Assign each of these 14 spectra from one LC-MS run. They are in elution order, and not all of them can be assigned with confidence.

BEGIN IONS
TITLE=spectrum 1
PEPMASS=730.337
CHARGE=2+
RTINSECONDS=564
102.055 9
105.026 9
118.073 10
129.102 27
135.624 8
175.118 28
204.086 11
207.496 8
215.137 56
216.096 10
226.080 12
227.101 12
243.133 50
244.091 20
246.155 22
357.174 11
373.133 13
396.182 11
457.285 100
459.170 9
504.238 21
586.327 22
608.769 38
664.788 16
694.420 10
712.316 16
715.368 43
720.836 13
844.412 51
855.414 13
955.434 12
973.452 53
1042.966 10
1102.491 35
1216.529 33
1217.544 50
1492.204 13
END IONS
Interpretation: LENEEEEEPGKR picked at isotope +1
Match confidence: 90%
Modified residues: none; Elemental formula: C59H95N17O26; Calculated monoisotopic mass: 1457.6634 Da; Matched intensity: 69%
Peak assignments:
175.118	y1+
457.285	y4+
586.327	y5+
715.368	y6+
844.412	y7+
973.452	y8+
1102.491	y9+
1216.529	y10+
608.769	y10++
243.133	b2+
357.174	b3+
955.434	y8-H2O+
215.137	a2+
216.096	EN-CO internal
226.080	EN-H2O internal
227.101	EP internal
244.091	EN internal
373.133	ENE internal
102.055	immonium E

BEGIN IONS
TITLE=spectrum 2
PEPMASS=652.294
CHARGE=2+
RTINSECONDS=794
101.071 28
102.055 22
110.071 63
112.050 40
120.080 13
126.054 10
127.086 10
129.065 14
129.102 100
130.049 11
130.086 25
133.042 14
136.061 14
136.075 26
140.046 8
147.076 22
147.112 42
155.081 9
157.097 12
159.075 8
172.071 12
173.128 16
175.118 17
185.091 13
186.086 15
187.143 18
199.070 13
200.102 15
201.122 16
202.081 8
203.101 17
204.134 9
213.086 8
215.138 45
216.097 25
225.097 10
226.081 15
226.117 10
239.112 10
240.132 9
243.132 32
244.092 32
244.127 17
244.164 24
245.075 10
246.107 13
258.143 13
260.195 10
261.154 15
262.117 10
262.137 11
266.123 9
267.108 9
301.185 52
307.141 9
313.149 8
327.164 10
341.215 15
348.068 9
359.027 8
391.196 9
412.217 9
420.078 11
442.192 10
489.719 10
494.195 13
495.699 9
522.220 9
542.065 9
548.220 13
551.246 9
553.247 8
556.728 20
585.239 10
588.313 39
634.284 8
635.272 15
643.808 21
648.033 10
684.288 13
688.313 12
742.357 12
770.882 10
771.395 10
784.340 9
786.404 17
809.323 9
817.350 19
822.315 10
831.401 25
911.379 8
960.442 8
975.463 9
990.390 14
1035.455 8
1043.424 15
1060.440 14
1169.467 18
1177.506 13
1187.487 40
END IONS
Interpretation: LENEEEEEPGK picked at isotope +1
Match confidence: 99%
Modified residues: none; Elemental formula: C53H83N13O25; Calculated monoisotopic mass: 1301.5623 Da; Matched intensity: 24%
Peak assignments:
147.112	y1+
204.134	y2+
301.185	y3+
688.313	y6+
817.350	y7+
1060.440	y9+
243.132	b2+
129.102	y1-H2O+
130.086	y1-NH3+
412.217	y4-H2O+
1043.424	y9-NH3+
215.138	a2+
102.055	immonium E

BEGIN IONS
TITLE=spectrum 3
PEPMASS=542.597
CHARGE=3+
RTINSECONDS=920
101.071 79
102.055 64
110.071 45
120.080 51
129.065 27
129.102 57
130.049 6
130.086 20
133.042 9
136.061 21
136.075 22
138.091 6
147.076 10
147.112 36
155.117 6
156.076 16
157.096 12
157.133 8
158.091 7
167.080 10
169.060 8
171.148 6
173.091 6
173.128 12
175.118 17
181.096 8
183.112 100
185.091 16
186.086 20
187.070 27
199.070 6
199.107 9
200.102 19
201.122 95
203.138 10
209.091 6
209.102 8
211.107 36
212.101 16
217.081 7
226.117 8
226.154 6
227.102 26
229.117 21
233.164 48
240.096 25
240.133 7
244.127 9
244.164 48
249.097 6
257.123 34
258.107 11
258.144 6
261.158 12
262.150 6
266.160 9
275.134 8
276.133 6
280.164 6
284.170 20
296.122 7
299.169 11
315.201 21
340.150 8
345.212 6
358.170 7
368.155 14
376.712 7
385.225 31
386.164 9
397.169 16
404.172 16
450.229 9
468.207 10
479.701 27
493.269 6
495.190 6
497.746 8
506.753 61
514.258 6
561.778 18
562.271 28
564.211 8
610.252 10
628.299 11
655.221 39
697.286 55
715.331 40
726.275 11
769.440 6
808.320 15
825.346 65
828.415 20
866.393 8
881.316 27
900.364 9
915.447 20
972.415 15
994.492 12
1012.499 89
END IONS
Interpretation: unassigned

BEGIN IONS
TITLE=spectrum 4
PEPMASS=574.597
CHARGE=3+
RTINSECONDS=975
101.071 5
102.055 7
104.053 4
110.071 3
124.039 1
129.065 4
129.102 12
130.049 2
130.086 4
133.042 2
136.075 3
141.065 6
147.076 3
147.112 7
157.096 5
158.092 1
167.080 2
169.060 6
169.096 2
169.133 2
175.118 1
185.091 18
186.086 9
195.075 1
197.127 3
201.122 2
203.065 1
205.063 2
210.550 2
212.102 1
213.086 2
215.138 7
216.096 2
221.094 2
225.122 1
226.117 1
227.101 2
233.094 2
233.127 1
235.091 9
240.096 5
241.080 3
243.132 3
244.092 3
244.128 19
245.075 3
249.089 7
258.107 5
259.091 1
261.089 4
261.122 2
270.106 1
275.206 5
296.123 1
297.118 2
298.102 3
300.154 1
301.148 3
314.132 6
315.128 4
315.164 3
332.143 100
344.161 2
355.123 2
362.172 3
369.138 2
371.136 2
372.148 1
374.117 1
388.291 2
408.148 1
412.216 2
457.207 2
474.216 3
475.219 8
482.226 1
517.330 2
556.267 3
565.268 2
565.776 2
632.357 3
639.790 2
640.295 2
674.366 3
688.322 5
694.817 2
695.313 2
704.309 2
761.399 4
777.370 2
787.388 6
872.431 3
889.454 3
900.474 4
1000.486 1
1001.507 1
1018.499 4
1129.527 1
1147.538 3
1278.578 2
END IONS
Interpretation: ANEQMEEQEDEIKK picked at isotope +1
Match confidence: 99%
Modified residues: none; Elemental formula: C69H113N19O30S; Calculated monoisotopic mass: 1719.7621 Da; Matched intensity: 25%
Peak assignments:
147.112	y1+
275.206	y2+
388.291	y3+
517.330	y4+
632.357	y5+
761.399	y6+
889.454	y7+
1018.499	y8+
1147.538	y9+
1278.578	y10+
639.790	y10++
186.086	b2+
315.128	b3+
129.102	y1-H2O+
130.086	y1-NH3+
872.431	y7-NH3+
1000.486	y8-H2O+
1129.527	y9-H2O+
565.268	y9-H2O++
694.817	y11-H2O++
695.313	y11-NH3++
169.060	b2-NH3+
297.118	b3-H2O+
298.102	b3-NH3+
158.092	a2+
101.071	immonium Q
102.055	immonium E
104.053	immonium M
640.295	y10++ 13C

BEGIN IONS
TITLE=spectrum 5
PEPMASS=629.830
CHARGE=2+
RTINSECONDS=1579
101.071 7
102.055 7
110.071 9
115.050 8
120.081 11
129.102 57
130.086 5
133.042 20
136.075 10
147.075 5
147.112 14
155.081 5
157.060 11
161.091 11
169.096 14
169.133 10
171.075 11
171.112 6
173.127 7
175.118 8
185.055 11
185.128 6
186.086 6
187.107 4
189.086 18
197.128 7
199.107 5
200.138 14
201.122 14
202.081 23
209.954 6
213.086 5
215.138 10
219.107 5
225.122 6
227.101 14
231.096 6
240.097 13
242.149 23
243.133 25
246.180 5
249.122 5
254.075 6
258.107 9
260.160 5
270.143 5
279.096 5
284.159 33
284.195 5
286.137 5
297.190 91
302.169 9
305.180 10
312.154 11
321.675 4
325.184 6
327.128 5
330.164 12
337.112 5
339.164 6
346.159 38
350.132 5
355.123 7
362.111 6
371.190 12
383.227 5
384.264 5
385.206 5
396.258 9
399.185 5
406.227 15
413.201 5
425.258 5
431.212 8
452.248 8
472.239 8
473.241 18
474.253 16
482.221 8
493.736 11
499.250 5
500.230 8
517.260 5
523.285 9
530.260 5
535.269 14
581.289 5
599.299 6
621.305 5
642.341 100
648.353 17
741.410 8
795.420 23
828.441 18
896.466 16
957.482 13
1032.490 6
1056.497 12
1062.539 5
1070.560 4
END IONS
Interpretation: TSLESVPAKPET
Match confidence: 99%
Modified residues: none; Elemental formula: C54H91N13O21; Calculated monoisotopic mass: 1257.6452 Da; Matched intensity: 40%
Peak assignments:
346.159	y3+
474.253	y4+
642.341	y6+
321.675	y6++
741.410	y7+
828.441	y8+
957.482	y9+
1070.560	y10+
189.086	b2+
302.169	b3+
431.212	b4+
102.055	y1-H2O+
231.096	y2-H2O+
171.075	b2-H2O+
284.159	b3-H2O+
413.201	b4-H2O+
500.230	b5-H2O+
599.299	b6-H2O+
896.466	b9-NH3+
161.091	a2+
297.190	PAK internal
312.154	SLE-H2O internal
330.164	SLE internal
396.258	VPAK internal
523.285	PAKPE internal

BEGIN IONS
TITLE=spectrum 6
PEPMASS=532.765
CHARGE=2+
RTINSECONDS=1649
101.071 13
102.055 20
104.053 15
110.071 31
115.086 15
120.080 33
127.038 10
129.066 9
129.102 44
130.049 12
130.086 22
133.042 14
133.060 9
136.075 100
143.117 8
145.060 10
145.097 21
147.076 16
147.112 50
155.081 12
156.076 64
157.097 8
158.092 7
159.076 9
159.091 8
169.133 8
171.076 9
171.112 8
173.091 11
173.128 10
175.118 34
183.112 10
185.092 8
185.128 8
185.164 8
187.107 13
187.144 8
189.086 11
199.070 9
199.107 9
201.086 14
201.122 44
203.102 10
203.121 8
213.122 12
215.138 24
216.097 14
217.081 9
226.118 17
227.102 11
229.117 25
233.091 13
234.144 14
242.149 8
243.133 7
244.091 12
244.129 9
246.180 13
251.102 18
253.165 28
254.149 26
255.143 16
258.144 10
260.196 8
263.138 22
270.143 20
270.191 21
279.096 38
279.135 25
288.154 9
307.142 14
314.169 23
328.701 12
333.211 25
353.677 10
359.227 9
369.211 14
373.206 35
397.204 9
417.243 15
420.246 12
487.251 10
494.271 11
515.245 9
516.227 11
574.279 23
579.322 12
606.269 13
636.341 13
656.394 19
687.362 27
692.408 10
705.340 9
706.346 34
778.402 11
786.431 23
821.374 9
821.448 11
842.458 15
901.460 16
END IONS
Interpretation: YDVLSNPEK
Match confidence: 99%
Modified residues: none; Elemental formula: C47H73N11O17; Calculated monoisotopic mass: 1063.5186 Da; Matched intensity: 26%
Peak assignments:
147.112	y1+
373.206	y3+
487.251	y4+
244.129	y4++
574.279	y5+
687.362	y6+
786.431	y7+
901.460	y8+
279.096	b2+
129.102	y1-H2O+
130.086	y1-NH3+
258.144	y2-H2O+
251.102	a2+
102.055	immonium E
136.075	immonium Y

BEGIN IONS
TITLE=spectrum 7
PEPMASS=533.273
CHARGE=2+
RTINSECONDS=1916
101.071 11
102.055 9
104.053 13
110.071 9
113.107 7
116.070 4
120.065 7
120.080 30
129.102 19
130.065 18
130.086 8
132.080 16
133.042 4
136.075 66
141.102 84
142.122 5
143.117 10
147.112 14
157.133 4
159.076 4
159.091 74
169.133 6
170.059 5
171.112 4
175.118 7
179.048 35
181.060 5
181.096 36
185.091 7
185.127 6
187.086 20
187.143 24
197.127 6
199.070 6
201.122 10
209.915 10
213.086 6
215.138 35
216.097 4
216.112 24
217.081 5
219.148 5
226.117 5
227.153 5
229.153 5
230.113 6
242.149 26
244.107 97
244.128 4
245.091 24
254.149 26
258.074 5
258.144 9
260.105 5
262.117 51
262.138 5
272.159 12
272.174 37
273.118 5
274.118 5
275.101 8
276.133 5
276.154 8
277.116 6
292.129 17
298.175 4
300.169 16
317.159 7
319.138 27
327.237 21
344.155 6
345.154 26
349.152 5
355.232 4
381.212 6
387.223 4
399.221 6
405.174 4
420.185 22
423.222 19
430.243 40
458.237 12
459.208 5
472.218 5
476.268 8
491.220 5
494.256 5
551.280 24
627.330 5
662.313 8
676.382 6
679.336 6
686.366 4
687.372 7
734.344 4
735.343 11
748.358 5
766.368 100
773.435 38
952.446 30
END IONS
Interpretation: IWSQGAFEK
Match confidence: 99%
Modified residues: none; Elemental formula: C50H72N12O14; Calculated monoisotopic mass: 1064.5291 Da; Matched intensity: 29%
Peak assignments:
147.112	y1+
276.154	y2+
423.222	y3+
494.256	y4+
551.280	y5+
679.336	y6+
766.368	y7+
952.446	y8+
300.169	b2+
129.102	y1-H2O+
130.086	y1-NH3+
258.144	y2-H2O+
662.313	y6-NH3+
748.358	y7-H2O+
272.174	a2+
273.118	SQG internal
276.133	GAF internal
344.155	SQGA internal
405.174	GAFE internal
101.071	immonium Q
102.055	immonium E
120.080	immonium F
159.091	immonium W

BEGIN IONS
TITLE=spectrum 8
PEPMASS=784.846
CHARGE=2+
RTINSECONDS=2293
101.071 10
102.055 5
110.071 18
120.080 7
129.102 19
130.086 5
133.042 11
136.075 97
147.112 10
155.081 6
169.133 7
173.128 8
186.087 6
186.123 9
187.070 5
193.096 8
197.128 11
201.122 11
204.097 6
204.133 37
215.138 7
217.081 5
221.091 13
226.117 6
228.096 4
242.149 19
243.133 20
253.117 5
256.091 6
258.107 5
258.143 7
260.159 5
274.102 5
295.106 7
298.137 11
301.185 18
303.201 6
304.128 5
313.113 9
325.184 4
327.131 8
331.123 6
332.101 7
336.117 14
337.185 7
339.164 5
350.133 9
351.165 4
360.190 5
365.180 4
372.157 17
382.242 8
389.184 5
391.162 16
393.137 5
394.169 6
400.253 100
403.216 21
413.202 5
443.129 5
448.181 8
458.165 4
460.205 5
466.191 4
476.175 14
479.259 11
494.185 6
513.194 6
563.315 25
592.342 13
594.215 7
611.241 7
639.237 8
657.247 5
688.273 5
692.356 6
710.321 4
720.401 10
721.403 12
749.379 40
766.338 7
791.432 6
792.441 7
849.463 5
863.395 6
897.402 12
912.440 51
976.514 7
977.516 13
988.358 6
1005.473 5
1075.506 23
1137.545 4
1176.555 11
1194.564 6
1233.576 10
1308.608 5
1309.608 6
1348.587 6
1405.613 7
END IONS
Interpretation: YGDGTYYGEYPVGK
Match confidence: 99%
Modified residues: none; Elemental formula: C73H97N15O24; Calculated monoisotopic mass: 1567.6831 Da; Matched intensity: 56%
Peak assignments:
147.112	y1+
204.133	y2+
303.201	y3+
400.253	y4+
563.315	y5+
692.356	y6+
749.379	y7+
912.440	y8+
1075.506	y9+
1176.555	y10+
1233.576	y11+
1348.587	y12+
1405.613	y13+
221.091	b2+
336.117	b3+
393.137	b4+
494.185	b5+
657.247	b6+
129.102	y1-H2O+
130.086	y1-NH3+
186.123	y2-H2O+
382.242	y4-H2O+
476.175	b5-H2O+
639.237	b6-H2O+
988.358	b9-H2O+
193.096	a2+
466.191	a5+
169.133	PV-CO internal
187.070	GE internal
197.128	PV internal
256.091	DGT-H2O internal
274.102	DGT internal
327.131	YY internal
331.123	GDGT internal
350.133	YGE internal
360.190	YPV internal
513.194	YYGE internal
102.055	immonium E
136.075	immonium Y

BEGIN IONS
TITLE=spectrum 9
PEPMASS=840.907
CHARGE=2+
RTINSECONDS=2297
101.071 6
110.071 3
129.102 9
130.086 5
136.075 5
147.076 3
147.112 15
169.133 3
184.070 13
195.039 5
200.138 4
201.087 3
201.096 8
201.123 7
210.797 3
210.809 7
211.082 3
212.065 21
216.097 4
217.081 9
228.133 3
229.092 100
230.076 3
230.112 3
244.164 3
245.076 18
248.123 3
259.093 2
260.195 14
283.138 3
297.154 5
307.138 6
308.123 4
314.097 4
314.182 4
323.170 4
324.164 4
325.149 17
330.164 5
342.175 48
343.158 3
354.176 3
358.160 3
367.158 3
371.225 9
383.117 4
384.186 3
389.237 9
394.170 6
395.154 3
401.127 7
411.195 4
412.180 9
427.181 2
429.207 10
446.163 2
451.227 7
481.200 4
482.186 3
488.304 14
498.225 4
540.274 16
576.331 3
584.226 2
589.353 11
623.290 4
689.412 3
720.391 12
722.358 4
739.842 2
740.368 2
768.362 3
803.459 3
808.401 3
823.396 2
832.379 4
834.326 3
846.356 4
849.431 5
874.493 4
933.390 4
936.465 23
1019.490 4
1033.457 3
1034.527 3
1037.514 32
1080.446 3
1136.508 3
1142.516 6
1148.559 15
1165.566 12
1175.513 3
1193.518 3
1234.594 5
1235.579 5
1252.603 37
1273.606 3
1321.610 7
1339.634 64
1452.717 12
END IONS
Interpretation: DESSINC(cam)ANLNTTIK picked at isotope +1
Match confidence: 90%
Modified residues: carbamidomethylation on C7; Elemental formula: C67H114N20O28S; Calculated monoisotopic mass: 1678.7832 Da; Matched intensity: 13%
Peak assignments:
147.112	y1+
260.195	y2+
576.331	y5+
689.412	y6+
803.459	y7+
874.493	y8+
1034.527	y9+
1148.559	y10+
245.076	b2+
129.102	y1-H2O+
130.086	y1-NH3+
314.097	b3-H2O+
401.127	b4-H2O+
217.081	a2+

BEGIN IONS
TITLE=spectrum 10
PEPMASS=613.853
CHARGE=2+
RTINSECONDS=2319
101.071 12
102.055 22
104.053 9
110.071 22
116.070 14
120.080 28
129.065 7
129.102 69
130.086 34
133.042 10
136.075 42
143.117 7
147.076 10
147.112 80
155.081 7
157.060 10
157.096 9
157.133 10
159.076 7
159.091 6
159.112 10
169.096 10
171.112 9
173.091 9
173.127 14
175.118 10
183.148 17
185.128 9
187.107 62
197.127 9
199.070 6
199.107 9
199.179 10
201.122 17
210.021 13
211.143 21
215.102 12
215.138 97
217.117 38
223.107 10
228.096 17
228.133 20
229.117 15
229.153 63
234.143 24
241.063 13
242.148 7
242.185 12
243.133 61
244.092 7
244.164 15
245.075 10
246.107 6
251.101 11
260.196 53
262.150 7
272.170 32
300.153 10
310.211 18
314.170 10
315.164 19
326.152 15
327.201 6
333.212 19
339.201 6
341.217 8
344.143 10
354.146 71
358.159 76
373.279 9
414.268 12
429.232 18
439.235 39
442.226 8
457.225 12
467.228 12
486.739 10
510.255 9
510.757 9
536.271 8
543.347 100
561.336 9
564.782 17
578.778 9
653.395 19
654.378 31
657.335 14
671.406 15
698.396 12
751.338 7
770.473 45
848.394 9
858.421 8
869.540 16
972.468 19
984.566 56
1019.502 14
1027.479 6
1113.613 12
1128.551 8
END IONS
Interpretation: LEDVVQPIVSK
Match confidence: 99%
Modified residues: none; Elemental formula: C55H95N13O18; Calculated monoisotopic mass: 1225.6918 Da; Matched intensity: 45%
Peak assignments:
147.112	y1+
234.143	y2+
333.212	y3+
543.347	y5+
671.406	y6+
770.473	y7+
869.540	y8+
984.566	y9+
1113.613	y10+
243.133	b2+
358.159	b3+
457.225	b4+
129.102	y1-H2O+
130.086	y1-NH3+
217.117	y2-NH3+
653.395	y6-H2O+
654.378	y6-NH3+
327.201	y6-H2O++
215.138	a2+
429.232	a4+
310.211	PIV internal
314.170	DVV internal
339.201	QPI internal
344.143	EDV internal
442.226	DVVQ internal
101.071	immonium Q
102.055	immonium E

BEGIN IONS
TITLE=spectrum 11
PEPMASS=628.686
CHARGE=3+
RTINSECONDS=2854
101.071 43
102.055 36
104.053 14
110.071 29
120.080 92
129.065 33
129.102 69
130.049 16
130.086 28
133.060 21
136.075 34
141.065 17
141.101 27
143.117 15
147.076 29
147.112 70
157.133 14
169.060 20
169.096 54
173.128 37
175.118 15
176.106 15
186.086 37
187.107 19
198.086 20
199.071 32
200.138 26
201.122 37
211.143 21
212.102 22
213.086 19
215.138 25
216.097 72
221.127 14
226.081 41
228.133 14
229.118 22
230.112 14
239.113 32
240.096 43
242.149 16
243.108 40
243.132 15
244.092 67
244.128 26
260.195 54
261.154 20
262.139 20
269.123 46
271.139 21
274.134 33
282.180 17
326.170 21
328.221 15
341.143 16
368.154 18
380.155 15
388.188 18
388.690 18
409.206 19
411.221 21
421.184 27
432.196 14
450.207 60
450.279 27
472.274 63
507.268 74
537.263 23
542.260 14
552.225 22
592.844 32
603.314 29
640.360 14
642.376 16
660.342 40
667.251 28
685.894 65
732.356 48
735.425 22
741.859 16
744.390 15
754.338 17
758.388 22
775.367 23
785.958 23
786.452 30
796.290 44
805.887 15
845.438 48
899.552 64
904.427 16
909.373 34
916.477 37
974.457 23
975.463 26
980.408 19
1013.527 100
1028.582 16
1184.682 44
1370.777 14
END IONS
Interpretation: ANGATVSVGIDPSKVE(me)VVK
Match confidence: 70%
Lower-ranked matches: ANGATVSVGIDPSK(me)VEVVK 15%
Positional isomers that this scan does not fully resolve.
Peak assignments (top candidate):
147.112	y1+
173.128	y3++
899.552	y8+
450.279	y8++
1184.682	y11+
592.844	y11++
642.376	y12++
1370.777	y13+
685.894	y13++
735.425	y14++
785.958	y15++
186.086	b2+
243.108	b3+
129.102	y1-H2O+
130.086	y1-NH3+
328.221	y3-NH3+
169.060	b2-NH3+
226.081	b3-NH3+

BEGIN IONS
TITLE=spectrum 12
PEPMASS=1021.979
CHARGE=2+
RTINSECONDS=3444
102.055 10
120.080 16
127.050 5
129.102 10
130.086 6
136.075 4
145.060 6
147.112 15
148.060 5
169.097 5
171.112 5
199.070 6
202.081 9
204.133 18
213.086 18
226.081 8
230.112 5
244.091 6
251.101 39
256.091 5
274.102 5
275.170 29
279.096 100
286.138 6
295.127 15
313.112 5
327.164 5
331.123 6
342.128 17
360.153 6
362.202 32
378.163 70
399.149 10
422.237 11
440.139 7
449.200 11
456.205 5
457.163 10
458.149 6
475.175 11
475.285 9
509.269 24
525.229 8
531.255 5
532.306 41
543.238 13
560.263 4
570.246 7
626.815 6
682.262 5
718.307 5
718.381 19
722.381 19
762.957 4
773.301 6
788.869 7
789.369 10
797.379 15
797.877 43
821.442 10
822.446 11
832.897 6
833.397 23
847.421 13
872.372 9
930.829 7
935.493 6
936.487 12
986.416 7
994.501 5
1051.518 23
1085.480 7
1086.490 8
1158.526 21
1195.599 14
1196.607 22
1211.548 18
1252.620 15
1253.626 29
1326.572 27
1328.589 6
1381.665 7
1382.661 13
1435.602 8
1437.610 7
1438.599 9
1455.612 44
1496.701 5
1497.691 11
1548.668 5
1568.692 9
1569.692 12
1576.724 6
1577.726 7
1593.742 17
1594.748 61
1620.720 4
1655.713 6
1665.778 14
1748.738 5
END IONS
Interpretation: GSENSIEDC(cam)GFKWGISGAK picked at isotope +1
Match confidence: 90%
Modified residues: carbamidomethylation on C9; Elemental formula: C87H132N24O31S; Calculated monoisotopic mass: 2040.9211 Da; Matched intensity: 18%
Peak assignments:
147.112	y1+
275.170	y3+
362.202	y4+
475.285	y5+
532.306	y6+
718.381	y7+
145.060	b2+
274.102	b3+
475.175	b5+
129.102	y1-H2O+
130.086	y1-NH3+
127.050	b2-H2O+
256.091	b3-H2O+
457.163	b5-H2O+
458.149	b5-NH3+
570.246	b6-H2O+
102.055	immonium E
120.080	immonium F

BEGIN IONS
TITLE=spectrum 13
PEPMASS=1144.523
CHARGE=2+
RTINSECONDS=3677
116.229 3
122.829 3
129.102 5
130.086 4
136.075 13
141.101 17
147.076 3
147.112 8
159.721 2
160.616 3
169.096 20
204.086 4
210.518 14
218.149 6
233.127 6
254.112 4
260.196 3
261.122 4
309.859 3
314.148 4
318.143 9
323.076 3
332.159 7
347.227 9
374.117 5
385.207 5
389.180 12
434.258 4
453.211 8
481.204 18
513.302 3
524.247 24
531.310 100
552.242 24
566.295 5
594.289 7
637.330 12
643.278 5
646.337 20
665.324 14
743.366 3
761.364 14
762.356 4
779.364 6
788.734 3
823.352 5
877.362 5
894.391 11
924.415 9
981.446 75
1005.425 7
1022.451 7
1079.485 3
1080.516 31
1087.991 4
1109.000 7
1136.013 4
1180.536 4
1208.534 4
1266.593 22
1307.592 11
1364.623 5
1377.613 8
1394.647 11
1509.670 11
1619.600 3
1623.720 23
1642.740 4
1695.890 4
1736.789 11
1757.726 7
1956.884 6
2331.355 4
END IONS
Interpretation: no peptide assigned

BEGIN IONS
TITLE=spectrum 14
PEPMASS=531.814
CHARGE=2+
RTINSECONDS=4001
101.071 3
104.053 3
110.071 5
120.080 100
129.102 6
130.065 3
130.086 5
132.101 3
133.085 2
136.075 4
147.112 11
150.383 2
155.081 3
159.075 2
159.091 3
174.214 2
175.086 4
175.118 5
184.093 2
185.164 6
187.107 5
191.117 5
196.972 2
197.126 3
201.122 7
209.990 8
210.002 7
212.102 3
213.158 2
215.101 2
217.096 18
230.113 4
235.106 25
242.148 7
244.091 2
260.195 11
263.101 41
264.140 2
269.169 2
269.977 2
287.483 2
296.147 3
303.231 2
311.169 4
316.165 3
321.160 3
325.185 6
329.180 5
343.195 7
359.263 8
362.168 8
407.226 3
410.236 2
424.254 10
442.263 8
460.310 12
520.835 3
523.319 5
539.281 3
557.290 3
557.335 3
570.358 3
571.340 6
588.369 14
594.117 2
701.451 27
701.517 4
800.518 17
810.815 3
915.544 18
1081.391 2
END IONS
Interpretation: FDVLQTVLK
Match confidence: 99%
Modified residues: none; Elemental formula: C50H83N11O14; Calculated monoisotopic mass: 1061.6121 Da; Matched intensity: 72%
Peak assignments:
147.112	y1+
260.195	y2+
359.263	y3+
460.310	y4+
588.369	y5+
701.451	y6+
800.518	y7+
915.544	y8+
263.101	b2+
362.168	b3+
129.102	y1-H2O+
130.086	y1-NH3+
570.358	y5-H2O+
571.340	y5-NH3+
235.106	a2+
185.164	VL-CO internal
187.107	DV-CO internal
201.122	TV internal
212.102	QT-H2O internal
213.158	VL internal
215.101	DV internal
230.113	QT internal
242.148	LQ internal
311.169	QTV-H2O internal
325.185	LQT-H2O internal
329.180	QTV internal
343.195	LQT internal
442.263	VLQT internal
101.071	immonium Q
120.080	immonium F

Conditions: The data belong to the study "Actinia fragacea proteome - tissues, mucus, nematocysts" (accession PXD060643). Source species: Actinia fragacea. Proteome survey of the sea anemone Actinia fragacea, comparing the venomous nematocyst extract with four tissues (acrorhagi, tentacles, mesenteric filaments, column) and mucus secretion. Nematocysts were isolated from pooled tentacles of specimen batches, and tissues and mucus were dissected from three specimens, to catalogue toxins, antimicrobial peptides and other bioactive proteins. Experimental condition: extract: SDT buffer protein extract, trypsin digest. Proteins were cut into peptides with trypsin. Spectrometer: Q Exactive HF.